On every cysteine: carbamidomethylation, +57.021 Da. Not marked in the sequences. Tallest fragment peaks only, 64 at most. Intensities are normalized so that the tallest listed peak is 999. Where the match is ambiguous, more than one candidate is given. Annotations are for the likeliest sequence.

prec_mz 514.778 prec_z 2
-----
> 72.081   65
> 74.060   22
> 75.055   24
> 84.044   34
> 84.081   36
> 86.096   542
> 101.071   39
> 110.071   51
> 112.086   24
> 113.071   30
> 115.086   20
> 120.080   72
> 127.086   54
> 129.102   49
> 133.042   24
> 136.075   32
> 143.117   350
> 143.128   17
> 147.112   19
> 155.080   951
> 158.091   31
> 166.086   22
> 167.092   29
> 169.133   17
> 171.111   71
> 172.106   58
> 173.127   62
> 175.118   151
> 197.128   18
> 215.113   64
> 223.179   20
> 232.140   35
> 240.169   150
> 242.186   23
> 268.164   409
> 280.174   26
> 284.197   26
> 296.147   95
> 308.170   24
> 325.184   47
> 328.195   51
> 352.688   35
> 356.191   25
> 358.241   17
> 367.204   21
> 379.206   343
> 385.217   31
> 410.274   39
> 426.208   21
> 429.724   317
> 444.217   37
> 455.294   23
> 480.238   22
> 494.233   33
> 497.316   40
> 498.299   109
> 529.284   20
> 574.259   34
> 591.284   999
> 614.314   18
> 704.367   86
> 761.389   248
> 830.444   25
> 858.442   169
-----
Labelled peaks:
166.09,y1 +F
379.21,y3 +GR
494.23,y4 +D
591.28,y5 +P
296.15,y5++
704.37,y6 +L
352.69,y6++
761.39,y7 +G
858.44,y8 +P
429.72,y8++
171.11,b2 +GI
268.16,b3 +P
325.18,b4 +G
574.26,y5-NH3
143.12,a2
240.17,a3
127.09,PG-CO internal
155.08,PG internal
426.21,PDGR internal
480.24,PGLPD internal
86.10,immonium L/I
112.09,immonium R-NH3
120.08,immonium F
Suggested sequence: GIPGLPDGRF
Match confidence: 0.99
PTMs: none
Calculated mass: 1027.5451 Da
Bond coverage: 7 of 9
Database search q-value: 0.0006
Source protein: Multifunctional protein CAD (CAD, P27708)
Location: 1840-1849
Protein's organism: Homo sapiens
Cleavage: one end was not made by the enzyme

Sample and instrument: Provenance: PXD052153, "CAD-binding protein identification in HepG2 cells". Sample: Homo sapiens. Anti-FLAG M2 agarose pull-down of FLAG-CAD from HepG2 cells, washed in ammonium bicarbonate, on-bead DTT/IAA reduction-alkylation and trypsin digestion, C18 cleanup; LC-MS/MS on Q Exactive. Conditions of this sample: strain: HepG2; material: cell lysate; genotype: stable expression of FLAG-tagged CAD; treatment: pull-down with bait FLAG-CAD; extract: anti-FLAG M2 affinity purification, on-bead tryptic digest. Protein cleavage by trypsin. Measured on Q Exactive (HCD).